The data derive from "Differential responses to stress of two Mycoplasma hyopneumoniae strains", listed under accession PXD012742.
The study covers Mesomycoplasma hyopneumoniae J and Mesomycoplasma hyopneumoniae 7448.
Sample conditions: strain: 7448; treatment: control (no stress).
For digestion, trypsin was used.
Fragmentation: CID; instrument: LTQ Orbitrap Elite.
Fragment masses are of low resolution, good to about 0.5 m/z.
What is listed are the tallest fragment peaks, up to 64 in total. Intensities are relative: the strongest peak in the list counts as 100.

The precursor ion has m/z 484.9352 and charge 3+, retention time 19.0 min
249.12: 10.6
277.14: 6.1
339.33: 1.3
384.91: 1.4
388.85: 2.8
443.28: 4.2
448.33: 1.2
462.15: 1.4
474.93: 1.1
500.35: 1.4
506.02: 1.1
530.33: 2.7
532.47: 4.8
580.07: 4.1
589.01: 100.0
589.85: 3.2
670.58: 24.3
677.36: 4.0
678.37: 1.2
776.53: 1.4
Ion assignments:
589.01  y10^2
670.58  y11^2
249.12  a2
277.14  b2
532.47  y9^2
443.28  y4
580.07  y10-H2O^2
677.36  y6
388.85  b6^2
530.33  y5
776.53  b6
678.37  y6+i
Assignment: LYLRTEFSPQAK
ID confidence: very high
PTMs: none
Theoretical neutral mass: 1451.7773 Da
Share of listed intensity explained: 93%
Bonds covered: 6 of 11
Neutral mass: 1451.784 Da
Residues the ladder does not order: R4-E6, P9-K12